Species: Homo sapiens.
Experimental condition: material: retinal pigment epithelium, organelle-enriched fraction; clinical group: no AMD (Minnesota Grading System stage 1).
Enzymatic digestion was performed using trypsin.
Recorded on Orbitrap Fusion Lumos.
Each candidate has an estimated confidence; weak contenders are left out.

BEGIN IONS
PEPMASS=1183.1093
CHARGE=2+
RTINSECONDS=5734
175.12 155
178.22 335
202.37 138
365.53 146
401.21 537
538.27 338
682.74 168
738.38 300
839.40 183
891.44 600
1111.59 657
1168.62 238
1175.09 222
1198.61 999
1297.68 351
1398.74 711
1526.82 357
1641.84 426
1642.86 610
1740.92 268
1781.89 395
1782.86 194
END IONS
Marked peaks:
mz,ion
175.12,y1
401.21,y3
538.27,y4
738.38,y6
839.40,b8
1111.59,y9
1198.61,y10
1297.68,y11
1398.74,y12
1526.82,y13
1641.84,y14
1740.92,y15
Likeliest peptide: LGFGSYVDKTVSPYISIHPER (secure, 99%)
Chemical formula: C109H165N27O32
Calculated monoisotopic mass: 2364.2114 Da
Mass error: -3.1 ppm
Matched intensity: 63%
Taxon: Homo sapiens
Neutral mass: 2364.204 Da